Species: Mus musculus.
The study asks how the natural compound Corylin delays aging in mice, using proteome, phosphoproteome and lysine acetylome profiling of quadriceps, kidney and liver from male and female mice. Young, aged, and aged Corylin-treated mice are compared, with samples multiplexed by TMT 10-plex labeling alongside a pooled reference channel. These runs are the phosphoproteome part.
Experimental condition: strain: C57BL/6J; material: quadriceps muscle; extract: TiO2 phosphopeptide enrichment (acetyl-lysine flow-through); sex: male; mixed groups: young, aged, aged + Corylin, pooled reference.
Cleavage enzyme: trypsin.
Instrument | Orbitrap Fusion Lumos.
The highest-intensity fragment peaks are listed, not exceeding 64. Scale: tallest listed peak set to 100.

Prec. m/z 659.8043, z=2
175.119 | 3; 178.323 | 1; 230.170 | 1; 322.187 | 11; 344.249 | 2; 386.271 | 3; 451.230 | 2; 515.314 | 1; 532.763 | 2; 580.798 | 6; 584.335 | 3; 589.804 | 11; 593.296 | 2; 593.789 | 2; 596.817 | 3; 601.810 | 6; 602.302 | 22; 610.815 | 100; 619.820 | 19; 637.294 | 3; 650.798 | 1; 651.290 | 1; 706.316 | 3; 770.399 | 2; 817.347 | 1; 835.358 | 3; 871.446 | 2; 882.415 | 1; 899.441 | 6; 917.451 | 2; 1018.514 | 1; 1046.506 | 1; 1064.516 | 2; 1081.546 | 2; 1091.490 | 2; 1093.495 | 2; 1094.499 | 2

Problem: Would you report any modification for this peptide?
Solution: Yes, namely a TMT 6/10/11-plex tag on the N-terminus and phosphorylation on S3.

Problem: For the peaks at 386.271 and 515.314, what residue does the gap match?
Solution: The distance between the peaks is 129.043, which fits the residue mass of glutamate (E), 129.043.

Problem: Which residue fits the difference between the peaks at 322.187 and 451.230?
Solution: A difference of 129.043 is observed; it matches glutamate (E), residue mass 129.043.

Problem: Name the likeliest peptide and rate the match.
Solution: [TMT6plex]-RES[Phospho]GEEFR
Confidence: almost certain, 99%

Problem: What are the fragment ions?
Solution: 175.119 -> y1 | 322.187 -> y2 | 451.230 -> y3 | 637.294 -> y5 | 386.271 -> b1 | 515.314 -> b2 | 706.316 -> y6-H3PO4 | 835.358 -> y7-H3PO4 | 584.335 -> b3-H3PO4 | 770.399 -> b5-H3PO4 | 899.441 -> b6-H3PO4 | 1046.506 -> b7-H3PO4 | 610.815 -> prec-H3PO4++ | 650.798 -> prec-H2O++ | 651.290 -> prec-NH3++ | 230.170 -> tag ion

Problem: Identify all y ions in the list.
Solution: y1, y2, y3 and y5.